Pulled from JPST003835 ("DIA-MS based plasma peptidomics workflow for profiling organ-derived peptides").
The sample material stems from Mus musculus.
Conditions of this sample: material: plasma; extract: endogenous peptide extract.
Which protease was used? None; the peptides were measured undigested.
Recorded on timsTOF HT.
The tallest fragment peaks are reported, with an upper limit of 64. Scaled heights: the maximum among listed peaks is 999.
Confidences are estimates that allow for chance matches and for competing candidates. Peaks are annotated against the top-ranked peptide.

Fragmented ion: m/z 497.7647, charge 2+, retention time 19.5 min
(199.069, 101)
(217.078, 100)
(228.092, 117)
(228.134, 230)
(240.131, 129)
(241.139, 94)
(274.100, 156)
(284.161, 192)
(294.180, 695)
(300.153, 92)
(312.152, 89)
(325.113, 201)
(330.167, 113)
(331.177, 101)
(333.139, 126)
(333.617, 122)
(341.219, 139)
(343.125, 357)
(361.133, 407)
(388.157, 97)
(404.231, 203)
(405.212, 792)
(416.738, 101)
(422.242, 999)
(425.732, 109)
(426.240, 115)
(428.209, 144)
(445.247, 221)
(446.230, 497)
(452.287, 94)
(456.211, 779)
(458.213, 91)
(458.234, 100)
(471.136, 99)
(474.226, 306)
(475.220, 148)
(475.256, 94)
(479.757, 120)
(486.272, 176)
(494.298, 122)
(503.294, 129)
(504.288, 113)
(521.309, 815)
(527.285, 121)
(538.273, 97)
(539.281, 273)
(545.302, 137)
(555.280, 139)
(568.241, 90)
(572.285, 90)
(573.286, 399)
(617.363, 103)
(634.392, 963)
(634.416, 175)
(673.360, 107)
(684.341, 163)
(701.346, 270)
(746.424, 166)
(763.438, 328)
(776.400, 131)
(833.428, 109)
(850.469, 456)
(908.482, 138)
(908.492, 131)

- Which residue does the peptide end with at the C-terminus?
  Phenylalanine (F).

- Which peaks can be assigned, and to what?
  294.180 → y2
422.242 → y3
521.309 → y4
634.392 → y5
763.438 → y6
850.469 → y7
425.732 → y7++
361.133 → b4
474.226 → b5
573.286 → b6
701.346 → b7
404.231 → y3-H2O
405.212 → y3-NH3
503.294 → y4-H2O
504.288 → y4-NH3
617.363 → y5-NH3
833.428 → y7-NH3
416.738 → y7-H2O++
445.247 → y8-H2O++
343.125 → b4-H2O
456.211 → b5-H2O
555.280 → b6-H2O
333.139 → a4
228.134 → int VQ
330.167 → int SEL
341.219 → int LVQ

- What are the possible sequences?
  * SGSELVQKF - 99%

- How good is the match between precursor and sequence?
  The m/z calculates to 497.7638, so the error is +1.7 ppm.